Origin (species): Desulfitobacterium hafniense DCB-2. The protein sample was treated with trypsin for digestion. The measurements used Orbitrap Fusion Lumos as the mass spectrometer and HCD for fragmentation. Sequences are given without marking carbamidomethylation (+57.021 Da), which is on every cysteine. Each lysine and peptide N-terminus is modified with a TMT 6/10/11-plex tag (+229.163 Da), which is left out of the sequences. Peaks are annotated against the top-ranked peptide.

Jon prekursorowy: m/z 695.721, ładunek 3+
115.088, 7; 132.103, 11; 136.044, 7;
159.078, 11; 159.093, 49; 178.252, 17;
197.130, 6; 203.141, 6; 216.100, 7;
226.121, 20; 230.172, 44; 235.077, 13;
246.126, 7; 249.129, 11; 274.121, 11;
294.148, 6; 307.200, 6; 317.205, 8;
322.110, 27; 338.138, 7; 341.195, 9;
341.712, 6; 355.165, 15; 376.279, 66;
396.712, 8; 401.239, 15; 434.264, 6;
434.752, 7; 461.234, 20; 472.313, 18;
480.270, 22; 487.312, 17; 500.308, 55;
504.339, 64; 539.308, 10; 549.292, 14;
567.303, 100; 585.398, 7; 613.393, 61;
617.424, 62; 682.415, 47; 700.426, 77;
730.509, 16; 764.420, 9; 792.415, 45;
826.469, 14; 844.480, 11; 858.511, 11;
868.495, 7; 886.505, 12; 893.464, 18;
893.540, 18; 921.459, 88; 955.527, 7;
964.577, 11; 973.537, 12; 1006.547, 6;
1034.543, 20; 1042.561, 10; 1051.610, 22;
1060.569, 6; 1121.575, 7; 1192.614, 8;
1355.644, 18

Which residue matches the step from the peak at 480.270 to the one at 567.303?
The observed gap, 87.033, agrees with the residue mass of serine (S), 87.032.

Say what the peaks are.
159.078 is int. SA, 226.121 is int. PQ, 230.172 is cleaved tag, 235.077 is int. AM[+31.9898], 317.205 is b1, 322.110 is int. SAM[+31.9898], 355.165 is int. PQE, 376.279 is y1, 480.270 is b2, 487.312 is y2-NH3, 504.339 is y2, 539.308 is a3, 549.292 is b3-H2O, 567.303 is b3, 617.424 is y3, 730.509 is y4, 764.420 is a5, 792.415 is b5, 893.464 is a6, 893.540 is y5, 921.459 is b6, 964.577 is y6, 1006.547 is a7, 1034.543 is b7, 1051.610 is y7, 1121.575 is b8, 1192.614 is b9, 1355.644 is b10

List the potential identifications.
SYSPQEISAM[+31.9898]ILQK (probable)

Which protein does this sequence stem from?
Chaperone protein DnaK (dnaK, B8FUN4), residues 85 to 98.

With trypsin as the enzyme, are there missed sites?
None were missed.

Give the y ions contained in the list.
y1, y2, y3, y4, y5, y6 and y7.

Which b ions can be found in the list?
b1, b2, b3, b5, b6, b7, b8, b9 and b10.